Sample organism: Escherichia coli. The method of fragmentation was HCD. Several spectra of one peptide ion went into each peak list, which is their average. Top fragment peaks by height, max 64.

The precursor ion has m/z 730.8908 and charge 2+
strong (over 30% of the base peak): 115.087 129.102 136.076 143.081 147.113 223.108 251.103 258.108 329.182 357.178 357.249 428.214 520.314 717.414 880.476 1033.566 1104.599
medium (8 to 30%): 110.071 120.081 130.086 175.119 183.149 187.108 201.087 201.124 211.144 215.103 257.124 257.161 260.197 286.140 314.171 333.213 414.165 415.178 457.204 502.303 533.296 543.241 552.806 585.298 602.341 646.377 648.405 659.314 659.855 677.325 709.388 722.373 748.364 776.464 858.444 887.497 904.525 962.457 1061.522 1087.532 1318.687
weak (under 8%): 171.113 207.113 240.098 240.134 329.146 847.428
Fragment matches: 147.113: y1 | 260.197: y2 | 357.249: y3 | 520.314: y4 | 648.405: y5 | 776.464: y6 | 904.525: y7 | 1033.566: y8 | 1104.599: y9 | 552.806: y9++ | 602.341: y10++ | 1318.687: y11 | 659.855: y11++ | 143.081: b1 | 258.108: b2 | 357.178: b3 | 428.214: b4 | 129.102: y1-H2O | 130.086: y1-NH3 | 502.303: y4-H2O | 887.497: y7-NH3 | 240.098: b2-H2O | 115.087: a1 | 329.182: a3 | 722.373: precursor-NH3++ | 171.113: internal VA | 183.149: internal PL-CO | 187.108: internal DV-CO | 201.087: internal AE | 211.144: internal PL | 215.103: internal DV | 257.124: internal QQ | 257.161: internal QK | 286.140: internal DVA | 329.146: internal AEQ | 415.178: internal DVAE | 457.204: internal AEQQ | 136.076: imm Y
Putative peptide: [Carbamyl]-VDVAEQQKYPLK (0.99)
PTMs: carbamylation on the N-terminus
Theoretical neutral mass: 1459.7671 Da
Intensity explained: 72%
Backbone bonds with an ion: 11 of 11
Taxon: Escherichia coli